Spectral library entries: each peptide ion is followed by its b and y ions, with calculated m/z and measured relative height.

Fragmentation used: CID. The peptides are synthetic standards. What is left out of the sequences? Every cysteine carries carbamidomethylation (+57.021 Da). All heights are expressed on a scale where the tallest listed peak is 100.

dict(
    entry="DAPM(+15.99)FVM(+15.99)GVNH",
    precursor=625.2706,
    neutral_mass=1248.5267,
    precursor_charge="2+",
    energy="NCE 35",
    peakList={
    270.120: (1, "y2"),
    426.210: (3, "y4"),
    532.239: (100, "y9++"),
    567.757: (2, "y10++"),
    573.245: (5, "y5"),
    578.228: (2, "b5"),
    672.313: (3, "y6"),
    677.296: (2, "b6"),
    819.382: (3, "y7"),
    824.332: (2, "b7"),
    980.422: (2, "b9")
}
)

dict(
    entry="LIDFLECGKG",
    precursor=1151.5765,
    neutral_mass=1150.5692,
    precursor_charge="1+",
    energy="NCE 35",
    peakList={
    342.202: (2, "b3"),
    421.186: (44, "y4"),
    489.271: (17, "b4"),
    550.229: (32, "y5"),
    602.355: (11, "b5"),
    663.313: (25, "y6"),
    731.397: (30, "b6"),
    810.381: (100, "y7"),
    891.428: (25, "b7"),
    925.408: (55, "y8"),
    948.450: (23, "b8"),
    1038.492: (3, "y9"),
    1076.544: (35, "b9")
}
)

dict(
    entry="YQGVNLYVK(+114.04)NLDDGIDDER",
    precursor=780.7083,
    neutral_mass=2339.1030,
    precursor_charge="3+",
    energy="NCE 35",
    peakList={
    292.129: (19, "b2"),
    304.162: (18, "y2"),
    349.151: (5, "b3"),
    419.188: (6, "y3"),
    448.219: (6, "b4"),
    524.233: (1, "y9++"),
    534.215: (17, "y4"),
    562.262: (2, "b5"),
    581.255: (2, "y10++"),
    590.311: (2, "b9++"),
    647.299: (9, "y5"),
    675.346: (23, "b6"),
    702.323: (29, "y11++"),
    704.321: (33, "y6"),
    751.858: (22, "y12++"),
    761.388: (13, "b12++"),
    819.348: (32, "y7"),
    833.389: (27, "y13++"),
    838.409: (6, "b7"),
    847.413: (2, "b14++"),
    889.931: (12, "y14++"),
    903.955: (4, "b15++"),
    934.375: (40, "y8"),
    937.478: (12, "b8"),
    946.953: (41, "y15++"),
    961.468: (3, "b16++"),
    996.487: (11, "y16++"),
    1018.982: (13, "b17++"),
    1024.998: (100, "y17++"),
    1047.459: (9, "y9"),
    1083.503: (1, "b18++"),
    1089.027: (3, "y18++"),
    1161.502: (9, "y10"),
    1179.616: (3, "b9"),
    1403.640: (3, "y11"),
    1502.708: (2, "y12")
}
)